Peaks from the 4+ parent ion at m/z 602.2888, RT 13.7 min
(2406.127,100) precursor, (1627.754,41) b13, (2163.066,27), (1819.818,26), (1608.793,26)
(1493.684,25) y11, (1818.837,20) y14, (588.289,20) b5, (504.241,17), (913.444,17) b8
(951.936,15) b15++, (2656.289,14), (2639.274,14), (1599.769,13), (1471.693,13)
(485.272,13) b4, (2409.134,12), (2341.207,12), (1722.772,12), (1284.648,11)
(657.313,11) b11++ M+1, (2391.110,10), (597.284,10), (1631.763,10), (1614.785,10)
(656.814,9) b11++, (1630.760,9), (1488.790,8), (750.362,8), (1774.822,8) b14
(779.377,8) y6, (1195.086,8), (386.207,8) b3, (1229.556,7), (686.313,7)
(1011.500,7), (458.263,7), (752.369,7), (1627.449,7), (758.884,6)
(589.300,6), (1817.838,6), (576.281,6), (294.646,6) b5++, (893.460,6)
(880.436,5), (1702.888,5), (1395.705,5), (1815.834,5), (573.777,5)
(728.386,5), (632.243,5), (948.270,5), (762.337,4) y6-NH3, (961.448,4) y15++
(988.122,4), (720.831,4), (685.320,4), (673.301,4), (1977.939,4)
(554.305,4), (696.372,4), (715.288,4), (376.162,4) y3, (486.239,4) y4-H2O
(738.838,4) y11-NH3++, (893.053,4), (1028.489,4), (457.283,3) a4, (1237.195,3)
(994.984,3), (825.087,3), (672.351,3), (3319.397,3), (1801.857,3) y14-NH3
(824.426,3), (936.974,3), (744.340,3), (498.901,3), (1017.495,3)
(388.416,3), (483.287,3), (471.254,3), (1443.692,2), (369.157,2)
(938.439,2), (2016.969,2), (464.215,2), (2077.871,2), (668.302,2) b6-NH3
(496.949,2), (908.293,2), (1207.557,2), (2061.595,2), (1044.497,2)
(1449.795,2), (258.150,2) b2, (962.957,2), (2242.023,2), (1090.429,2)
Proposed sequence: TRQVCPLDNREWEFQKYGH (99%)
Molecular formula: C106H156N32O31S; Calculated mass: 2405.1335 Da; Intensity explained: 40%; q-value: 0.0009; Protein match: E3 ubiquitin-protein ligase RBX1 (Rbx1, P62878); Protein positions: 90-108; Residues the ladder does not order: T1-R2, P6-D8, N9-E11, W12-E13, Y17-H19

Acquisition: Sample species: Mus musculus. Neuropeptides in the extracellular space of mouse primary somatosensory cortex were sampled in vivo with a membrane-free silicon nanodialysis probe and analysed by LC-MS (DDA-PASEF discovery, PRM-PASEF targeted). Somatosensory cortex tissue extracts were analysed by DDA to build a spectral library and to compare peptides with local mRNA expression. Take into account that no protease digestion was applied to these peptides. The peptides were measured on timsTOF Pro.